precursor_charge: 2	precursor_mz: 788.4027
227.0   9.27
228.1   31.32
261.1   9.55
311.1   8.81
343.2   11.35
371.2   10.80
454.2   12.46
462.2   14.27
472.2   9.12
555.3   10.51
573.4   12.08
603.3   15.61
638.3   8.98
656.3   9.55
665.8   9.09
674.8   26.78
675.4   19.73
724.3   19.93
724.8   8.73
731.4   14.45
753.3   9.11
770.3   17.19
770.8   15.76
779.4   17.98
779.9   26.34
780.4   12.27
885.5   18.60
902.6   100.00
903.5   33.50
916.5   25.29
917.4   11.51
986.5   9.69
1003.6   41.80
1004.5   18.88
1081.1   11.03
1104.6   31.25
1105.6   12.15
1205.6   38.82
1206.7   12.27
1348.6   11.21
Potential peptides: {"AGVE(me)TTTPSKQSNNK": "90%"}
Modifications: methylation on E4
Monoisotopic mass: 1574.7900 Da
Cleavages seen: 9 of 14
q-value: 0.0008
What each peak is:
227.0   9.27 [unknown]
228.1   31.32 [b3+]
261.1   9.55 [y2+]
311.1   8.81 [unknown]
343.2   11.35 [a4+]
371.2   10.80 [b4+]
454.2   12.46 [b5-H2O+]
462.2   14.27 [y4+]
472.2   9.12 [b5+]
555.3   10.51 [b6-H2O+]
573.4   12.08 [b6+]
603.3   15.61 [y11++]
638.3   8.98 [unknown]
656.3   9.55 [b7-H2O+]
665.8   9.09 [unknown]
674.8   26.78 [y12++]
675.4   19.73 [unknown]
724.3   19.93 [y13++]
724.8   8.73 [unknown]
731.4   14.45 [unknown]
753.3   9.11 [b8-H2O+ or y14++]
770.3   17.19 [unknown]
770.8   15.76 [unknown]
779.4   17.98 [precursor-H2O++]
779.9   26.34 [unknown]
780.4   12.27 [unknown]
885.5   18.60 [y8-NH3+]
902.6   100.00 [y8+]
903.5   33.50 [y8+ isotope]
916.5   25.29 [unknown]
917.4   11.51 [unknown]
986.5   9.69 [b10+]
1003.6   41.80 [y9+]
1004.5   18.88 [y9+ isotope]
1081.1   11.03 [unknown]
1104.6   31.25 [y10+]
1105.6   12.15 [y10+ isotope]
1205.6   38.82 [y11+]
1206.7   12.27 [y11+ isotope]
1348.6   11.21 [y12+]

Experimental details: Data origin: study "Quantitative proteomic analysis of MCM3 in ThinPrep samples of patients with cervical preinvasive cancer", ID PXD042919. The sample comes from Homo sapiens. Conditions of this sample: material: cervical cytology cells (ThinPrep liquid-based sample); method: Orbitrap Fusion, DDA. Protein cleavage by trypsin. The fragment scans are low resolution (about ±0.5 m/z).